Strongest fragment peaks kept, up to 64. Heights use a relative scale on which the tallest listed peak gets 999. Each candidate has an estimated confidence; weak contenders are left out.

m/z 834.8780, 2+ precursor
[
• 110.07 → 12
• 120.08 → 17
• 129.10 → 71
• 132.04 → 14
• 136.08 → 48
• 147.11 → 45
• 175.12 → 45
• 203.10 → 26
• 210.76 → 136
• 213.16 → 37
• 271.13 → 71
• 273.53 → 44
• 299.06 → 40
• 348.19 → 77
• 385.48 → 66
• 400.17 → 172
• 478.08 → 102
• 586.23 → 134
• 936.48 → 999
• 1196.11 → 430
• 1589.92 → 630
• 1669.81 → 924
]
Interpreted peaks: y1 = 147.11, y3 = 348.19, y8 = 936.48, b2 = 271.13, b3 = 400.17, y1-18 = 129.10, imm(Y) = 136.08
Assignment: (fo)-LEEGEM(ox)PLNTYSNK [0.40]

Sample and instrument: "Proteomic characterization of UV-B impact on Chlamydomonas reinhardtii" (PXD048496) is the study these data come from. organism=Chlamydomonas reinhardtii. Experimental condition: material: cells, membrane-enriched pellet; treatment: UV-B; time: 16 h; medium: High Salt Medium. Proteolysis was carried out with trypsin. Run on Q Exactive HF.